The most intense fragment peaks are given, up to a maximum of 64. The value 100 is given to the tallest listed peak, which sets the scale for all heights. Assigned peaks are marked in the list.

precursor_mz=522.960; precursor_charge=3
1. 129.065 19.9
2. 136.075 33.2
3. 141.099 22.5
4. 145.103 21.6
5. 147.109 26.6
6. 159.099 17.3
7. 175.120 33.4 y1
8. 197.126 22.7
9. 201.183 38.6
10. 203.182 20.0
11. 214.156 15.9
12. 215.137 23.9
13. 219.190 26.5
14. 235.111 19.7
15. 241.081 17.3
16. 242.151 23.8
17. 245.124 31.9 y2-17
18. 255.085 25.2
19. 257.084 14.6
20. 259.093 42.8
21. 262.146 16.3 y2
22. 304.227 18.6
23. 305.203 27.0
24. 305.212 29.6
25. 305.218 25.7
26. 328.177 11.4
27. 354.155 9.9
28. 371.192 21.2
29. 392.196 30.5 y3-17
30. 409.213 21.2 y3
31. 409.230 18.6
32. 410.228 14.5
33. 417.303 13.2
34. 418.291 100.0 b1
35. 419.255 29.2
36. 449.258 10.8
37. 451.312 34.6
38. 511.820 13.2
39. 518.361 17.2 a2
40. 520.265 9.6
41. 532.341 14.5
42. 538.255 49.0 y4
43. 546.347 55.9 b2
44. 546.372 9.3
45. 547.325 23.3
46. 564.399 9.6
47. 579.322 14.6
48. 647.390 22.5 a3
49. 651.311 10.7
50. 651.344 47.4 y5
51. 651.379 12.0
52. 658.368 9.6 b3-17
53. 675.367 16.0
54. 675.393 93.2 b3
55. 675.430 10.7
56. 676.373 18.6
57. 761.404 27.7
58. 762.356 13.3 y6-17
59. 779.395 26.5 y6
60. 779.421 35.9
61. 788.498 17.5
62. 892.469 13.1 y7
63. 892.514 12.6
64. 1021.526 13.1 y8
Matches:
1. (+304.21)-LQELQIEFSR (confident)
Modified residues: an iTRAQ 8-plex tag on the N-terminus | Chemical formula: C63[13C]7H115N18[15N]O21 | Explained intensity: 38% | Bonds covered: 9 of 9 | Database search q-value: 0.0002 | Order not shown by the fragments: none

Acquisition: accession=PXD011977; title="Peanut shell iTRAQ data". The specimen is from Arachis hypogaea. Sample details: run type: fraction series; material: shell; extract: high-pH reversed-phase peptide fraction; itraq channels: mixed treatment conditions. Peptides were produced with trypsin as the protease. What were the spectra measured on? TripleTOF 5600.